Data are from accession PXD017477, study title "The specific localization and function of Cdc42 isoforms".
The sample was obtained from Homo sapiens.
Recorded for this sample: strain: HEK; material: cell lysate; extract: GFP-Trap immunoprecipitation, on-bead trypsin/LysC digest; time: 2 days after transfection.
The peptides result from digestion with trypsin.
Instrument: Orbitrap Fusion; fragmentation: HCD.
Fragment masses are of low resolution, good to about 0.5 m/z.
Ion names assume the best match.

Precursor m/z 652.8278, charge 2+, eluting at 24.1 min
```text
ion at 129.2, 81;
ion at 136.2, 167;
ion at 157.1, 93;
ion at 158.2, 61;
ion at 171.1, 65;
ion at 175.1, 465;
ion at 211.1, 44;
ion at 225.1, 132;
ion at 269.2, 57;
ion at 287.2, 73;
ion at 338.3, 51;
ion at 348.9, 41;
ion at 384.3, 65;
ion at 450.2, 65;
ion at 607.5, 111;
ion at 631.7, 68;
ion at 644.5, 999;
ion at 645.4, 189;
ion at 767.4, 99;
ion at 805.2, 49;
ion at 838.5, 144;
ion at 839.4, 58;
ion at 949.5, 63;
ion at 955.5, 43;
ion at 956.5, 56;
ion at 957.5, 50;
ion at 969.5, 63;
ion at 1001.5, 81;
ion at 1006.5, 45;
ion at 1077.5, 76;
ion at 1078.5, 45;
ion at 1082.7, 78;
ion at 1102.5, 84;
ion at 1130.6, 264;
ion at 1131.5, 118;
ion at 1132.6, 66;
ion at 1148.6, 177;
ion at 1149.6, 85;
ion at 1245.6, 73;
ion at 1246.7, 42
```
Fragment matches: y1 +R at 175.1 | y8 at 949.5 | y9 +G at 1006.5 | y10 +A at 1077.5 | y11 +A at 1148.6 | b7++ at 348.9 | b8 +A at 767.4 | b8++ at 384.3 | b9 +A at 838.5 | b10 +Y at 1001.5 | b11 +E at 1130.6 | y1-H2O at 157.1 | y2-NH3 at 287.2 | y3-NH3 at 450.2 | b2-NH3 at 211.1 | b4-H2O at 338.3 | a1 at 129.2 | a11 at 1102.5 | immonium Y at 136.2 | b9 isotope at 839.4 | y10 isotope at 1078.5 | y11 isotope at 1149.6
First choice: RAAGPGWAAYER
Assignment confidence: 99%
Molecular formula: C58H85N19O16 | Calculated monoisotopic mass: 1303.6422 Da | Mass error: -0.9 ppm | Matched intensity: 50% | Protein match: Ras GTPase-activating-like protein IQGAP3 (IQGAP3, Q86VI3) | Residues: 4-15 | Observed mass: 1303.641 Da | Stretches of unproven order: P5-W7